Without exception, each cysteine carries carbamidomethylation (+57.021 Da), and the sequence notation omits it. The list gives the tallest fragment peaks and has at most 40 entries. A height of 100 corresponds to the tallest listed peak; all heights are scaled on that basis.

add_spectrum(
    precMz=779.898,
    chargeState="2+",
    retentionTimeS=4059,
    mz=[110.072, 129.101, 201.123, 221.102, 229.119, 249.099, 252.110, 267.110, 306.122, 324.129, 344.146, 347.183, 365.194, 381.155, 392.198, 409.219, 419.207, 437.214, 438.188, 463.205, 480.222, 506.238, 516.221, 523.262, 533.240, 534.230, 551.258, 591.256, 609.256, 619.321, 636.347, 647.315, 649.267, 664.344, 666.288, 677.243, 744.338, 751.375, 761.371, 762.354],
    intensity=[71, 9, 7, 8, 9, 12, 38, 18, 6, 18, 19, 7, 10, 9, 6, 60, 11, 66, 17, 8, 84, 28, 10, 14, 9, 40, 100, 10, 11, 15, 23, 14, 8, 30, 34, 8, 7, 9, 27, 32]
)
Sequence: VEDLVEIGDEVDVK, probability 60%
Measured neutral mass: 1557.781 Da
Annotated peaks:
129.10 y1-H2O
201.12 a2
229.12 b2
344.15 b3
744.34 y7-NH3
761.37 y7

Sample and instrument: Species sampled: Streptococcus pneumoniae TIGR4. The sample: strain: TIGR4; material: purified 70S ribosome; genotype: wild type; extract: in-gel trypsin digest, three gel slices. The protease here was trypsin. The mass spectrometer was Q Exactive HF.